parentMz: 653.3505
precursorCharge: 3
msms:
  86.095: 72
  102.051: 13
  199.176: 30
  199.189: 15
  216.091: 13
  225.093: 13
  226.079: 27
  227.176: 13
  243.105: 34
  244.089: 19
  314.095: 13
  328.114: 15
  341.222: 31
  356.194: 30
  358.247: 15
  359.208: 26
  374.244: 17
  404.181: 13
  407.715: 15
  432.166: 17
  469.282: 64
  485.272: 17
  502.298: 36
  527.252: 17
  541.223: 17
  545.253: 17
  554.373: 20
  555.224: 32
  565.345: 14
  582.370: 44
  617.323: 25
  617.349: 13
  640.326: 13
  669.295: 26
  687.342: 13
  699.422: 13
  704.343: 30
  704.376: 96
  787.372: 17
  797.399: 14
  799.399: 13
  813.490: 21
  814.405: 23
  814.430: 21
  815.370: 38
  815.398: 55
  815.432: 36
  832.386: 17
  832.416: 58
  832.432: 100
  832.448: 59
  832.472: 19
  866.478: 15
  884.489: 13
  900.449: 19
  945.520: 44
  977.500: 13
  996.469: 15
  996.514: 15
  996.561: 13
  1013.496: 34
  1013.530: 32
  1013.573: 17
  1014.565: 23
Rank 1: IINQISTNEIQSDQNLK
Match confidence: 99%
Mods: none; Formula: C82H140N24O31; Calculated monoisotopic mass: 1957.0116 Da; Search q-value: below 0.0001; Species: Homo sapiens; Observed mass: 1957.030 Da; Order not fixed by the main ion series: S6-N8, Q11-S12, N15-K17
Ion assignments: 374.244 y3, 502.298 y4, 617.323 y5, 832.416 y7, 227.176 b2, 341.222 b3, 469.282 b4, 582.370 b5, 884.489 b8, 1013.530 b9, 485.272 y4-NH3, 687.342 y6-NH3, 814.405 y7-H2O, 815.398 y7-NH3, 565.345 b5-NH3, 866.478 b8-H2O, 996.514 b9-NH3, 356.194 int INQ, 86.095 imm. L/I

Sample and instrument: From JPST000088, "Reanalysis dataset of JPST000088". Source organism: Homo sapiens. Protein cleavage by trypsin. The peptides were measured on TripleTOF 5600.